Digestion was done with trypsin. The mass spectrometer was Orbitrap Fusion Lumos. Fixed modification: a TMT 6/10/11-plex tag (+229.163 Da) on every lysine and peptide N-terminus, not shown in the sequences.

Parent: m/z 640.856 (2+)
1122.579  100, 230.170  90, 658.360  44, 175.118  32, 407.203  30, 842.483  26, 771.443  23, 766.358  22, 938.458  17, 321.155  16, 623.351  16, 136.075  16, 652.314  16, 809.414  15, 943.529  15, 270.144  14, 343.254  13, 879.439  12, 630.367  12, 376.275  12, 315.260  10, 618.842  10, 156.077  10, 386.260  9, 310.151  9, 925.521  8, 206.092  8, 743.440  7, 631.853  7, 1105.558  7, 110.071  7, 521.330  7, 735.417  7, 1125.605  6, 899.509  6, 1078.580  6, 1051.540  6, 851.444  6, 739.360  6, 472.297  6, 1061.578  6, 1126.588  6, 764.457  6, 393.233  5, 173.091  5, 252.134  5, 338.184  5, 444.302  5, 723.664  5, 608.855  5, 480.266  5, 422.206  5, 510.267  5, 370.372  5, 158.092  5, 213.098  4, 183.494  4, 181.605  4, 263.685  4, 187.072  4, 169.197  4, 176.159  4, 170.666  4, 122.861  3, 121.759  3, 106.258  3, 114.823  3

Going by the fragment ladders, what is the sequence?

The 2+ precursor at m/z 640.856 corresponds to a neutral mass of 1279.697 Da.

y ladder (C-terminus first), start = water + proton (19.018):
y1 175.118: +156.100 = R
y2 338.184: +163.066 = Y
y4 510.267: +172.083 = a mass that would fit A + T
y5 623.351: +113.084 = L/I
y? 809.414: +186.063 = a mass that would fit W, or A + D, or E + G
y? 938.458: +129.044 = E
What is left from the last y ion to MH+: 342.25 = L/I with the terminal +229.16

Stepping through the b ions from the N-terminus, beginning from a proton (1.007):
b1 343.254: +342.247 = L/I with the terminal +229.16
b2 472.297: +129.043 = E
b? 658.360: +186.063 = a mass that would fit W, or A + D, or E + G
b? 771.443: +113.083 = L/I
b? 842.483: +71.040 = A
b? 943.529: +101.046 = T
Interval from the last b ion to the full peptide (MH+ less H2O): 319.17 = a mass that would fit R + Y

That gives LE<gap 186.063>LATYR; these steps do not settle the rest. Any L could be I.

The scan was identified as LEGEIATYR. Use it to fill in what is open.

186.063 = GE (calculated 186.064)
Its calculated mass is 1279.698 Da, and the precursor gives 1279.697.

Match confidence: 99%
Annotated peaks: 136.075 Imm-Y, 158.092 y(1)-NH3, 175.118 y(1), 230.170 intact tag, 315.260 a(1), 321.155 y(2)-NH3, 338.184 y(2), 343.254 b(1), 422.206 y(3)-NH3, 444.302 a(2), 472.297 b(2), 510.267 y(4), 623.351 y(5), 630.367 a(4), 631.853 p-H2O++, 658.360 b(4), 771.443 b(5), 809.414 y(7), 842.483 b(6), 925.521 b(7)-H2O, 938.458 y(8), 943.529 b(7)